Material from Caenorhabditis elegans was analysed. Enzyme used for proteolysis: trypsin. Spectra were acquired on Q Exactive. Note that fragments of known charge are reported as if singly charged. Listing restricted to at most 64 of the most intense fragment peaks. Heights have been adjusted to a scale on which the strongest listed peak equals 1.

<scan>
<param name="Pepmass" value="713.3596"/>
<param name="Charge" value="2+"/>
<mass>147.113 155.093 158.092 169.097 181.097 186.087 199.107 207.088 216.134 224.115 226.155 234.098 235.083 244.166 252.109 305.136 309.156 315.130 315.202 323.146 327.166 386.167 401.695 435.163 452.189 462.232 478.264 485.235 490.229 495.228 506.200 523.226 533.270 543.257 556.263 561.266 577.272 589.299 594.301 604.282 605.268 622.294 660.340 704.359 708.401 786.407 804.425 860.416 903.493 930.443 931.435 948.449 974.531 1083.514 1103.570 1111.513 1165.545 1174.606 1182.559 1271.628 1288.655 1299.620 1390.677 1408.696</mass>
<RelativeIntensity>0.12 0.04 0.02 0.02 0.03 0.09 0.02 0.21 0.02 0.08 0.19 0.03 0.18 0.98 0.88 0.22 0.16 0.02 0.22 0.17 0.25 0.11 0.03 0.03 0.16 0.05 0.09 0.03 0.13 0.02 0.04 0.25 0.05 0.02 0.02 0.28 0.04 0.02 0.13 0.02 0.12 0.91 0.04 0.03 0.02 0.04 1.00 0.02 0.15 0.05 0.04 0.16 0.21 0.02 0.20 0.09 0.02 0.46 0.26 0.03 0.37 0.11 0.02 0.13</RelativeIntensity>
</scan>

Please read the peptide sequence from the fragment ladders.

Taking the precursor at m/z 713.3596 with its charge of 2+, we get a neutral mass of 1424.705 Da.

y ions, from the C-terminus, starting at water plus a proton (19.018):
y1 147.113: +128.095 = K
y2 244.166: +97.053 = P
y3 315.202: +71.036 = A
y4 478.264: +163.062 = Y
y? 804.425: +326.161 = an unresolved gap
y? 903.493: +99.068 = V
y? 974.531: +71.038 = A
y? 1103.570: +129.039 = E
y? 1174.606: +71.036 = A
y? 1288.655: +114.049 = N
Remaining mass between the last y ion and MH+: 137.06 = H

b-ion series, N-terminus onward, starting at 1.007 (a proton):
b2 252.109: +251.102 = perhaps H + N (order unknown)
b3 323.146: +71.037 = A
b4 452.189: +129.043 = E
b5 523.226: +71.037 = A
b6 622.294: +99.068 = V
b? 948.449: +326.155 = an unresolved gap
b? 1111.513: +163.064 = Y
b? 1182.559: +71.046 = A
The last b ion falls 225.14 short of MH+ minus water, which corresponds to perhaps K + P (order unknown)

Putting the steps together: HNAEAV{326.155}YAPK. This is not a full sequence.

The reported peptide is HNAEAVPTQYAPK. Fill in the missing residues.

326.155 = PTQ (calculated 326.159)
The peptide's calculated mass is 1424.705 Da.

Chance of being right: 99%
Fragment annotation: 147.11: y_1; 158.09: int NA-28; 169.10: int AP; 181.10: int PT-18; 186.09: int NA; 199.11: int PT; 224.12: a_2; 226.16: y_2-18; 234.10: b_2-18; 235.08: b_2-17; 244.17: y_2; 252.11: b_2; 305.14: b_3-18; 309.16: int PTQ-18; 315.13: int NAE; 315.20: y_3; 323.15: b_3; 327.17: int PTQ; 386.17: int NAEA; 401.70: b_8-18^2+; 435.16: b_4-17; 452.19: b_4; 478.26: y_4; 490.23: int PTQY; 495.23: a_5; 506.20: b_5-17; 523.23: b_5; 556.26: b_10^2+; 561.27: int PTQYA; 589.30: y_5-17; 594.30: a_6; 604.28: b_6-18; 605.27: b_6-17; 622.29: b_6; 704.36: precursor-18^2+; 786.41: y_7-18; 804.43: y_7; 903.49: y_8; 930.44: b_9-18; 931.44: b_9-17; 948.45: b_9; 974.53: y_9; 1083.51: a_10; 1103.57: y_10; 1111.51: b_10; 1174.61: y_11; 1182.56: b_11; 1271.63: y_12-17; 1288.66: y_12